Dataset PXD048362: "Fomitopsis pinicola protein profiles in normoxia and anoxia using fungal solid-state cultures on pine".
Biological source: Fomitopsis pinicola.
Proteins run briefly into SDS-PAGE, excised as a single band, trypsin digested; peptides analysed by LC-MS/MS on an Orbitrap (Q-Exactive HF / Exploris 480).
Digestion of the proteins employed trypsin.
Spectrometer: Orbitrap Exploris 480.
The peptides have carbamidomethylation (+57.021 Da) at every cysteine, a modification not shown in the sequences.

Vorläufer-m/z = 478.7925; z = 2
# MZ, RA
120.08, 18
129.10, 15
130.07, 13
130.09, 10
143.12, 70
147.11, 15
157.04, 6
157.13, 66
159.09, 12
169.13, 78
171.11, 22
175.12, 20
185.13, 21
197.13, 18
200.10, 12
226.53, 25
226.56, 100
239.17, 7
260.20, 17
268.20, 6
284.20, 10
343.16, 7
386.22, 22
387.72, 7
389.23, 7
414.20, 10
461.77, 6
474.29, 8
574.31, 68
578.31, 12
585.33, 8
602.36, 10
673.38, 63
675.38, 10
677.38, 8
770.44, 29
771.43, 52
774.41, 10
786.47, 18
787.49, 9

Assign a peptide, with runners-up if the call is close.
GLLAQVDIK
Posterior probability: 99%

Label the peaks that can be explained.
129.10: y1-H2O, 130.09: y1-NH3, 143.12: a2, 147.11: y1, 171.11: b2, 260.20: y2, 284.20: b3, 343.16: internal QVD, 414.20: internal AQVD, 474.29: y4, 585.33: y5-NH3, 602.36: y5, 786.47: y7